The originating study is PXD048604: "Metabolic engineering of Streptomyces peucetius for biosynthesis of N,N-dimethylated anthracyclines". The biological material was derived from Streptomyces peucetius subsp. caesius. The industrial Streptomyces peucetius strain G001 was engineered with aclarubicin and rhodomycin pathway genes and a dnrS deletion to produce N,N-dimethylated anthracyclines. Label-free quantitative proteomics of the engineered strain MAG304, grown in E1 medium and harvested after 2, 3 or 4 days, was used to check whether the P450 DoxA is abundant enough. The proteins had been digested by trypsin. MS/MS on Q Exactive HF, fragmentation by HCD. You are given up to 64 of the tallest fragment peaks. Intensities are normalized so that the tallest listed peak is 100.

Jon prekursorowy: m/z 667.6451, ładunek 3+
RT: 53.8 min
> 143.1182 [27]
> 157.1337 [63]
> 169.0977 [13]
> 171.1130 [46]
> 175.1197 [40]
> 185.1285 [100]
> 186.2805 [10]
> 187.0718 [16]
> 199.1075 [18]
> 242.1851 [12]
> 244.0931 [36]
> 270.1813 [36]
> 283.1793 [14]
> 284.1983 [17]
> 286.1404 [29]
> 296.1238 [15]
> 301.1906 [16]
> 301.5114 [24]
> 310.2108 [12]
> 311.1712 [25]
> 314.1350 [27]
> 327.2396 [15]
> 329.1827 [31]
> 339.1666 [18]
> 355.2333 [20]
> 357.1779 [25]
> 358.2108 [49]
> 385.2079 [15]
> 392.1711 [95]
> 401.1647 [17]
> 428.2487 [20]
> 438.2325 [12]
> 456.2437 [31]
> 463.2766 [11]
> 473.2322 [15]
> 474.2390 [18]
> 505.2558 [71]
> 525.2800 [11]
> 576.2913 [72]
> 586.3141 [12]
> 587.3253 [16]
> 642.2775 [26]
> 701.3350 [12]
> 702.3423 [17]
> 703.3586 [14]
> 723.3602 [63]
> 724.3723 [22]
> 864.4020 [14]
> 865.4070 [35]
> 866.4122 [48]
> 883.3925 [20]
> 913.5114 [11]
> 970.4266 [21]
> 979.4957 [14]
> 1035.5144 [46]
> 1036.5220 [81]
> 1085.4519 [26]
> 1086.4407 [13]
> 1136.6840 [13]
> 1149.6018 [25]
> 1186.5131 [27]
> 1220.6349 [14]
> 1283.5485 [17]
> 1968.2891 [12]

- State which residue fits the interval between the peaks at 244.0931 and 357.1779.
  Gap of 113.0848 observed, consistent with residue mass 113.0841 for leucine or isoleucine (L/I).

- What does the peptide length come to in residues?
  The peptide has 18 residues.

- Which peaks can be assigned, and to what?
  {"175.12": "y1 +R", "392.17": "y3 +GC[+57.0215]", "505.26": "y4 +L", "576.29": "y5 +A", "723.36": "y6 +F", "883.39": "y7 +C[+57.0215]", "970.43": "y8 +S", "1085.45": "y9 +D", "1186.51": "y10 +T", "1283.55": "y11 +P", "642.28": "y11^2+", "187.07": "b2 +AD", "244.09": "b3 +G", "357.18": "b4 +L", "456.24": "b5 +V", "339.17": "b4-18", "438.23": "b5-18", "329.18": "a4", "428.25": "a5", "270.18": "internal GLV", "286.14": "internal DGL", "296.12": "internal PTD-18", "314.14": "internal PTD", "385.21": "internal DGLV", "401.16": "internal PTDS"}

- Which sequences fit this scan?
    ADGLVVYPTDSC[+57.0215]FALGC[+57.0215]R - very high

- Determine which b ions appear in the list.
  b2, b3, b4 and b5.